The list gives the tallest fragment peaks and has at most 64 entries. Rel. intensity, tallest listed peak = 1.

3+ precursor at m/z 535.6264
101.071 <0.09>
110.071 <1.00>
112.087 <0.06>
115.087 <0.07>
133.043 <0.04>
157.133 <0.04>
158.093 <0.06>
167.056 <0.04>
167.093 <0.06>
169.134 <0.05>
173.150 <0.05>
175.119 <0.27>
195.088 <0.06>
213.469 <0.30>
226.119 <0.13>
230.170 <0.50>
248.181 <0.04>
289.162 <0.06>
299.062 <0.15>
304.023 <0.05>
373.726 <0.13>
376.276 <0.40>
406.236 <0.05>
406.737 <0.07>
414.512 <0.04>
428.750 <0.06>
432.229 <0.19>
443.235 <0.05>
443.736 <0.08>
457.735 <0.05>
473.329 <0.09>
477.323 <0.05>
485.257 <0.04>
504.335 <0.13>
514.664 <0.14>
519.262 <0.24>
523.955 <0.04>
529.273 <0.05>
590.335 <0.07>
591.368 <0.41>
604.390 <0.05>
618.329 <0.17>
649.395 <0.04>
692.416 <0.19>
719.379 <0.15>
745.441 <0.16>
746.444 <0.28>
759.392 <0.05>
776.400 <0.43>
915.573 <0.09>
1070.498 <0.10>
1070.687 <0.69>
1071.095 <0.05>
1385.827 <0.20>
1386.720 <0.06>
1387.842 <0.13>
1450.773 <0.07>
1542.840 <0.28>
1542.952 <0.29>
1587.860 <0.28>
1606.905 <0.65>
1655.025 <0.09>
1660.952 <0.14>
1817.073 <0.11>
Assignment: (+229.16)-SDSVTGHTSQK(+229.16) (0.99)
Chemical formula: C61[13C]8H115N17[15N]2O24
Monoisotopic mass: 1603.8571 Da
Precursor mass error: +0.1 ppm
Matched intensity: 39%
Bond coverage: 9 of 10
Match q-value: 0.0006
Protein: Dual E2 ubiquitin-conjugating enzyme/E3 ubiquitin-protein ligase BIRC6 (BIRC6, Q9NR09)
Location: 488-498
Precursor neutral mass: 1603.857 Da
Assignments: imm(H) = 110.07 | whole tag = 230.17 | b6 = 776.40 | y3 = 591.37 | y1 = 376.28 | b3 = 519.26 | b2 = 432.23 | y4 = 692.42 | b4 = 618.33 | b5 = 719.38 | y2 = 504.34 | imm(Q) = 101.07 | a4 = 590.34 | y5-H2O^2 = 406.24

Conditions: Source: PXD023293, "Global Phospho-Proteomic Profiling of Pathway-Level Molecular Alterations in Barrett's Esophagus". organism=Homo sapiens. Sample conditions: material: esophageal biopsy; multiplexed: Barrett's esophagus, paired adjacent normal and non-Barrett's control biopsies. Cleaved with trypsin. Spectra from Q Exactive HF-X. These are deconvoluted peaks, so an ion of higher charge, the precursor included, can appear at its 1+ m/z.